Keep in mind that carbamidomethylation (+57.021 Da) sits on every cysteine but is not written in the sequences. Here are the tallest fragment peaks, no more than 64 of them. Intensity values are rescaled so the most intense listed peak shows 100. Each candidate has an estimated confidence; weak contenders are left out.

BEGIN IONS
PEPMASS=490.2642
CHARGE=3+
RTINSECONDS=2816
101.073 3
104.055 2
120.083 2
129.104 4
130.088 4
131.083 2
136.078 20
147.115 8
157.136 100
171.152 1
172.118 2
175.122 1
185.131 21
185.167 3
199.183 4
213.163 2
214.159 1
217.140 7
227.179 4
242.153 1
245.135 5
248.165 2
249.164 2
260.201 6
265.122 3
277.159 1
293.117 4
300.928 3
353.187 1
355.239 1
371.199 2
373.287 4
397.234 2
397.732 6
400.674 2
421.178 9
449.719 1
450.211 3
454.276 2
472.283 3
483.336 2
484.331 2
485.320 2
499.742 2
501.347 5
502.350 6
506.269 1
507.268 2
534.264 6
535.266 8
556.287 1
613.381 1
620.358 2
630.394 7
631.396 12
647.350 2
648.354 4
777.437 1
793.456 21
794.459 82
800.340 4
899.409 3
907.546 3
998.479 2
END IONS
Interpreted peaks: a2 at 217.140, b2 at 245.135, y7 at 800.340, y8 at 899.409, y8^2 at 450.211, y9^2 at 499.742, imm. M at 104.055, y7^2 at 400.674, y9 at 998.479, y10^2 at 556.287, y1 at 175.122
Top hit: MLILVVSDNHGDR
Chance of being right: 90%
Modifications: none; Formula: C62H105N19O20S; Precursor error: +13.9 ppm; Bonds covered: 6 of 12; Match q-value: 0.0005; Source protein: Phosphoesterase (CKN69_12920, A0A2R8A1R2); Location: 1-13; Residues whose order the peaks leave open: M1-L2, S7-D12

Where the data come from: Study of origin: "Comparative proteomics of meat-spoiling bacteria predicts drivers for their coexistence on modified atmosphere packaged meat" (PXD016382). Sample details: material: bacterial cells; medium: meat simulation medium; time: exponential growth phase. Enzymatic digestion was performed using trypsin. Note that the data were acquired on Q Exactive HF-X with HCD fragmentation.